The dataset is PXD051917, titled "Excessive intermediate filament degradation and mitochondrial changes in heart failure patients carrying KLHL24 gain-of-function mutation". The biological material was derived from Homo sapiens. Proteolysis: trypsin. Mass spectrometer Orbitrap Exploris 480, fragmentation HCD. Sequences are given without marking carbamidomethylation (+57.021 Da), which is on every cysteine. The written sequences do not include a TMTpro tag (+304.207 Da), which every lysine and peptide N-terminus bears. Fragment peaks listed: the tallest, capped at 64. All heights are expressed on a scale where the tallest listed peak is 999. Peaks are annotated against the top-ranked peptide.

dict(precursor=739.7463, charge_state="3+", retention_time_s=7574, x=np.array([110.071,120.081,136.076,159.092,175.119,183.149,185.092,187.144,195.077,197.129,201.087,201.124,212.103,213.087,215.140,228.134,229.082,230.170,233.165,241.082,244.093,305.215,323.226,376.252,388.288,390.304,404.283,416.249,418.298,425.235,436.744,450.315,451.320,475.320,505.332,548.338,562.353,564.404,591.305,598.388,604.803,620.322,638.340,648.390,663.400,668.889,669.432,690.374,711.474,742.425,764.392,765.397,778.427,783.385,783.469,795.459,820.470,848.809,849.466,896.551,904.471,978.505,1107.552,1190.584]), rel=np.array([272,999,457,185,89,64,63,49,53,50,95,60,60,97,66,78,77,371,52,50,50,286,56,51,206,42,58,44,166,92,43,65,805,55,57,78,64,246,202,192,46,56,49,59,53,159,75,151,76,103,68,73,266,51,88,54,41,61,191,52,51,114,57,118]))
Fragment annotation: 120.08 F immonium, 187.14 internal-TI-28, 197.13 internal-TI-18, 201.09 internal-AE, 215.14 internal-TI, 228.13 internal-LN, 305.22 tag ion, 390.30 a1, 418.30 b1, 451.32 y1, 505.33 b2, 562.35 b3, 598.39 y2, 663.40 b4, 669.43 y3, 778.43 b5, 783.47 y4, 849.47 b6, 896.55 y5, 978.51 b7, 1107.55 b8, 1190.58 b9-18
Putative peptide: LSGTDAEETILNAFK (confidence 0.99)
Modifications: only the fixed ones; Molecular formula: C86[13C]14H163N19[15N]4O32; Theoretical neutral mass: 2216.2186 Da; Precursor error: -0.7 ppm; Bond coverage: 13 of 14; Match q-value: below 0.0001; From protein: Myosin light chain 5 (MYL5, Q02045); Location: 96-110; Observed mass: 2216.217 Da; Stretches of unproven order: T9-I10